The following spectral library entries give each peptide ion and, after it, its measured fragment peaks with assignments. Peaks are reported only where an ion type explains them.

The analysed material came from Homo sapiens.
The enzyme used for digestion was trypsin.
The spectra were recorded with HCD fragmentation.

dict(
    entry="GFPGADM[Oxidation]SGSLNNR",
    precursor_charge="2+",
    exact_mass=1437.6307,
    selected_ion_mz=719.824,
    MZ=[120.081, 155.082, 177.102, 226.119, 341.146, 403.208, 516.291, 585.779, 603.323, 608.774, 609.273, 617.778, 660.344, 747.372, 830.415, 894.411, 945.441, 1009.437, 1073.500, 1080.464, 1137.485, 1170.550, 1234.547],
    height=[1, 4, 5, 1, 8, 1, 1, 15, 1, 6, 6, 100, 5, 7, 4, 5, 3, 5, 4, 3, 6, 2, 4],
    ion=["immonium F", "internal PG", "a2", "internal PGA", "internal PGAD", "y3", "y4", "y12-CH4SO++", "y5", "y12-H2O++", "y12-NH3++", "y12++", "y6", "y7", "y8-CH4SO", "y8", "y9-CH4SO", "y9", "y11-CH4SO", "y10", "y11", "y12-CH4SO", "y12"]
)
Probability correct: 0.99

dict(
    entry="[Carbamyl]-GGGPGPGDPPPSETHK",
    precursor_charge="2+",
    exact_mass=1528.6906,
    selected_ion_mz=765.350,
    MZ=[110.072, 147.113, 155.081, 158.056, 195.114, 212.104, 215.077, 239.113, 269.125, 270.108, 284.172, 309.155, 312.130, 327.128, 351.142, 369.152, 385.221, 424.183, 446.730, 508.241, 514.257, 552.240, 581.282, 601.299, 609.286, 620.243, 680.334, 698.346, 777.391, 795.399, 874.440, 892.452, 1161.553],
    height=[4, 1, 6, 2, 1, 3, 12, 1, 5, 21, 4, 4, 8, 7, 7, 6, 4, 47, 10, 4, 2, 2, 4, 1, 1, 6, 2, 12, 2, 19, 9, 100, 2],
    ion=["immonium H", "y1", "internal GP", "b2", "internal PP", "internal GGP", "b3", "internal TH", "internal GGPG", "internal PGD", "y2", "internal GPGP", "b4", "internal GPGD", "b5-H2O", "b5", "y3", "internal PGPGD", "y8++", "internal PPPSE", "y4", "internal PSETH", "y11++", "y5", "internal PPPSET", "b8-H2O", "y6-H2O", "y6", "y7-H2O", "y7", "y8-H2O", "y8", "y11"]
)
Probability correct: 0.99